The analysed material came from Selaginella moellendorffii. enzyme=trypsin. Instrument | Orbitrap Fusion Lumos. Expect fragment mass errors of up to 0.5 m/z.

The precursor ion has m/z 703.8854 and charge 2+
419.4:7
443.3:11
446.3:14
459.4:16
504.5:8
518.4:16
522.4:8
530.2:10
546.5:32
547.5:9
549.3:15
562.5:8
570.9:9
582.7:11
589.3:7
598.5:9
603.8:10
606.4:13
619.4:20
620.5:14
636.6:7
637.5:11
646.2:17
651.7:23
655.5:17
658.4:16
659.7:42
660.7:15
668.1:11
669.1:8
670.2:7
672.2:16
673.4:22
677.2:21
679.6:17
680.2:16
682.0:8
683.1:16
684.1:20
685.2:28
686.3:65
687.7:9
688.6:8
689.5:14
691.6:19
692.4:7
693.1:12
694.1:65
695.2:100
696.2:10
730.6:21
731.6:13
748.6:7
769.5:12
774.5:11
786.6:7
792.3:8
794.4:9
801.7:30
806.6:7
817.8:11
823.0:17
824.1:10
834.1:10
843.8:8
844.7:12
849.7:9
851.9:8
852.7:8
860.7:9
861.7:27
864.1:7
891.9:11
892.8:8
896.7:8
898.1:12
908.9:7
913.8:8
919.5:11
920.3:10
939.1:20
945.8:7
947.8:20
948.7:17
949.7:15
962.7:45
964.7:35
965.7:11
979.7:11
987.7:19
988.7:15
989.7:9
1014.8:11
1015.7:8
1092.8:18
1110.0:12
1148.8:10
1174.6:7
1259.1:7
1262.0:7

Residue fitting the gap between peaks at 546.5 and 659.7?
Between the peaks lies a gap of 113.2, matching leucine or isoleucine (L/I), for which the residue mass is 113.1.

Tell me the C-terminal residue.
The residue is lysine (K).

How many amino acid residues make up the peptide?
13 residues in total.

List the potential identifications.
SNLQYAALSALQK (confident, 99%)

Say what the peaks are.
459.4: y4
546.5: y5
659.7: y6
801.7: y8
964.7: y9
1092.8: y10
603.8: y11²⁺
443.3: b4
606.4: b5
748.6: b7
861.7: b8
589.3: b5-NH3
843.8: b8-H2O
844.7: b8-NH3
730.6: y7 or b7-H2O
695.2: prec-H2O²⁺
547.5: y5 iso1
660.7: y6 iso1
965.7: y9 iso1

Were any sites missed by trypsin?
None were missed.